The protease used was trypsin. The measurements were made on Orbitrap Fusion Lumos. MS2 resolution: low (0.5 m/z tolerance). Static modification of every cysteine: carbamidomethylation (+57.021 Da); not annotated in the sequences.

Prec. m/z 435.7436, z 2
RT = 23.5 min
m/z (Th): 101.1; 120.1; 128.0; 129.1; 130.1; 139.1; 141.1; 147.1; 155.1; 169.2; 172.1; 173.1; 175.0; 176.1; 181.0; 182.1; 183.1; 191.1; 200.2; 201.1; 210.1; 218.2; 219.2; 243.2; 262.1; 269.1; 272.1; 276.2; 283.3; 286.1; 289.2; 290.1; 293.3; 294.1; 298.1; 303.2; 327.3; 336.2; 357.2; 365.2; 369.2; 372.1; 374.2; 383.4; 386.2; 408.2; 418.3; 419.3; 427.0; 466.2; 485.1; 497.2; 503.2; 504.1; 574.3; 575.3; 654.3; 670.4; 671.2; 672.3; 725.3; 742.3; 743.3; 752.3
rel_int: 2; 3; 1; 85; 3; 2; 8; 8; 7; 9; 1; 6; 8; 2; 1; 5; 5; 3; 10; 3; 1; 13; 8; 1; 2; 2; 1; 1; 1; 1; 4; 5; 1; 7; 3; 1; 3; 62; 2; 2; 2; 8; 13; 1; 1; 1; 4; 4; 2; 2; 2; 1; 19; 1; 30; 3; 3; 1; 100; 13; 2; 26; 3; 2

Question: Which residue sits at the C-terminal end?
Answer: That is arginine (R).

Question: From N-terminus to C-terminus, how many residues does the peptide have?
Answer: Number of residues: 8.

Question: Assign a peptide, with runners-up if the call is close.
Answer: KAPAEAQR
Chance of being right: 99%

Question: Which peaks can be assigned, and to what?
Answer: 175.0: y(1), 182.1: b(2)-H2O, 200.2: b(2), 336.2: y(6) 2+, 374.2: y(3), 503.2: y(4), 504.1: y(4) 13C, 574.3: y(5), 575.3: y(5) 13C, 654.3: y(6)-NH3, 671.2: y(6), 672.3: y(6) 13C, 742.3: y(7), 743.3: y(7) 13C

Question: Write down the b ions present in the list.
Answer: b2.

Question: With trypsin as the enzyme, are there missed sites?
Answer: The count is 1, after K1.

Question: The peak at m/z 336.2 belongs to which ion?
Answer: That's y(6) 2+ at m/z 336.2, in other words the last 6 residues (PAEAQR), charge 2+.

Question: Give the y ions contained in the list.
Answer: y1, y3, y4, y5, y6 and y7.